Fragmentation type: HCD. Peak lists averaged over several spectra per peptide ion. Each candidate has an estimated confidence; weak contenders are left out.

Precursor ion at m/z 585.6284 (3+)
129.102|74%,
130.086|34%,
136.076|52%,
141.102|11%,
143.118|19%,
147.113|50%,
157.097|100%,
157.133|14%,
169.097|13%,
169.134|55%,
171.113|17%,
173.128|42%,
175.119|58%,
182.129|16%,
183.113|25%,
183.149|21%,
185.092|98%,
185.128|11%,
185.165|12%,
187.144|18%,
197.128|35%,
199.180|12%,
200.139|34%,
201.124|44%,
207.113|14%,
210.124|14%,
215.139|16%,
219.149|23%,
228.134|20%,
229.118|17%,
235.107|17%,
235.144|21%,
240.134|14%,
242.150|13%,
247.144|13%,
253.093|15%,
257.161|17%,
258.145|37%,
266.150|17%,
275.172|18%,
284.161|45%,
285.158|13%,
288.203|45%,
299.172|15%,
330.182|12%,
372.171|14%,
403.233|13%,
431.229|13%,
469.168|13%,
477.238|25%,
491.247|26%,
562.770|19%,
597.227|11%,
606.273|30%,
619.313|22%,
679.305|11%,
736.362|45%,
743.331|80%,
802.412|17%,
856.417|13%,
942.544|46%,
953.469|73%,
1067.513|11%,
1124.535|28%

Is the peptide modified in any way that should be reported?
No, nothing to report.

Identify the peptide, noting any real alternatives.
SPVFSLGNPIHDSEQK
Confidence: 99%

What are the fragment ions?
  129.102 y1-18
  130.086 y1-17
  143.118 int(LG-28)
  147.113 y1
  157.097 a2
  169.134 int(PV-28)
  171.113 int(LG)
  173.128 int(SL-28)
  183.113 int(SL-18)
  185.092 b2
  197.128 int(PV)
  201.124 int(SL)
  207.113 int(FS-28)
  219.149 int(VF-28)
  235.107 int(FS)
  247.144 int(VF)
  253.093 int(HD)
  257.161 y2-18
  258.145 y2-17
  266.150 b3-18
  275.172 y2
  284.161 b3
  285.158 int(LGN)
  372.171 y6^2+
  403.233 a4
  431.229 b4
  469.168 int(HDSE)
  477.238 y8^2+
  491.247 y4
  562.770 y10^2+
  606.273 y5
  619.313 y11^2+
  679.305 int(PIHDSE)
  736.362 y13^2+
  743.331 y6
  802.412 b8
  856.417 y7
  953.469 y8
  1067.513 y9
  1124.535 y10

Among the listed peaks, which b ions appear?
b2, b3, b4 and b8.